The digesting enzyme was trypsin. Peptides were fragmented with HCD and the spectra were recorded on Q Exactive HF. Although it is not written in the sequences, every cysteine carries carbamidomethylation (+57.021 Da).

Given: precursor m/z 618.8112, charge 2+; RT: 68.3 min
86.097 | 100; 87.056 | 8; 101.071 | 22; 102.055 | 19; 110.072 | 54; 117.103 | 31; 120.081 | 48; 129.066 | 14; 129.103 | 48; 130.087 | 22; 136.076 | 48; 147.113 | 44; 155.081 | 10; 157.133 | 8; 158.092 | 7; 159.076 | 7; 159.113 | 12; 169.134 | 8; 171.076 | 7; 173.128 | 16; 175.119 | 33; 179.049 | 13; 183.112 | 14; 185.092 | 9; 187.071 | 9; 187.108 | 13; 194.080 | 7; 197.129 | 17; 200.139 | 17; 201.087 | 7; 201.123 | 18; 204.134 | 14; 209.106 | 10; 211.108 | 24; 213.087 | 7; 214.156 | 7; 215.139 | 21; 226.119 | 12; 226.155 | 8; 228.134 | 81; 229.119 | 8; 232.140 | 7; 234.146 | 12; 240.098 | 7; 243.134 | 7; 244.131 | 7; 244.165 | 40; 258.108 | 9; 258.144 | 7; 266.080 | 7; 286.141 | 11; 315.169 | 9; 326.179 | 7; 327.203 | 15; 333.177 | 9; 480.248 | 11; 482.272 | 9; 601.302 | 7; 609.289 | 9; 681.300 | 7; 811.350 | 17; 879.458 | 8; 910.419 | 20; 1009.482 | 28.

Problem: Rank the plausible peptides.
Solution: VQVVSDEFEGK, 0.99

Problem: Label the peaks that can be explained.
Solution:
imm Q 101.071
imm E 102.055
imm F 120.081
y(1)-H2O+ 129.103
y(1)-NH3+ 130.087
y(1)+ 147.113
y(2)-NH3+ 187.108
a(2)+ 200.139
y(2)+ 204.134
b(2)-NH3+ 211.108
b(2)+ 228.134
y(3)-H2O+ 315.169
b(3)+ 327.203
y(3)+ 333.177
y(4)+ 480.248
y(5)+ 609.289
y(7)+ 811.350
y(8)+ 910.419
y(9)+ 1009.482

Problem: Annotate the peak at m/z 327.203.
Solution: Identity of m/z 327.203: b(3)+ - the first 3 residues (VQV), charge 1+.

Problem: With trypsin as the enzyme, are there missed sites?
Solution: None present.

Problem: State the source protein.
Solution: Putative bolA-like protein K11H12.1 (K11H12.1, P91375, Caenorhabditis elegans), residues 47 to 57.

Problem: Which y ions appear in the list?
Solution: y1, y2, y3, y4, y5, y7, y8 and y9.